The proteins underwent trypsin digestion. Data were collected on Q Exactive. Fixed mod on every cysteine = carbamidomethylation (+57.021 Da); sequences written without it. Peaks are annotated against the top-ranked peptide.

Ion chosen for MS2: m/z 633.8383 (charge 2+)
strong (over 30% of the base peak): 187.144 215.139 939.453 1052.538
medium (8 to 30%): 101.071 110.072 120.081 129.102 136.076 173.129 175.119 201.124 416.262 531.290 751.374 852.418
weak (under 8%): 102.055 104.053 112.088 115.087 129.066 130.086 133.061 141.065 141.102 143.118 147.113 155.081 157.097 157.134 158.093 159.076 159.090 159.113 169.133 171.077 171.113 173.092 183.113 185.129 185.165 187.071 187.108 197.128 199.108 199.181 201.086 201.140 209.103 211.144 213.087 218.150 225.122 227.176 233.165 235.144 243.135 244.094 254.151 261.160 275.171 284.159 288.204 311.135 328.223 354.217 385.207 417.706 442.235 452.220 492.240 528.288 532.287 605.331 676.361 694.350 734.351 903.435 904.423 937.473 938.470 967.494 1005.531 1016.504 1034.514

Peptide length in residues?
Residues: 12.

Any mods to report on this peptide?
Modified: yes (deamidation on N8).

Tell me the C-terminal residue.
Arginine, R.

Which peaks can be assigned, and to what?
101.071 (int(GA-CO)), 112.088 (R-NH3 immonium), 129.066 (int(GA)), 136.076 (Y immonium), 141.065 (int(TG-H2O)), 157.134 (int(AI-CO)), 158.093 (y1-NH3), 159.076 (int(TG)), 173.129 (int(LS-CO)), 175.119 (y1), 183.113 (int(LS-H2O)), 185.129 (int(AI)), 187.144 (a2), 197.128 (b2-H2O), 199.181 (int(IL-CO)), 201.124 (int(LS)), 215.139 (b2), 227.176 (int(IL)), 244.094 (int(N(+0.98)GA)), 288.204 (y2), 328.223 (b3), 416.262 (y4), 417.706 (y8-H2O 2+), 531.290 (y5), 694.350 (y6), 734.351 (y7-NH3), 751.374 (y7), 852.418 (y8), 939.453 (y9), 1052.538 (y10)

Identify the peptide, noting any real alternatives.
TILSTGYN(+0.98)GAIR, confident, 99%

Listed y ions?
y1, y2, y4, y5, y6, y7, y8, y9 and y10.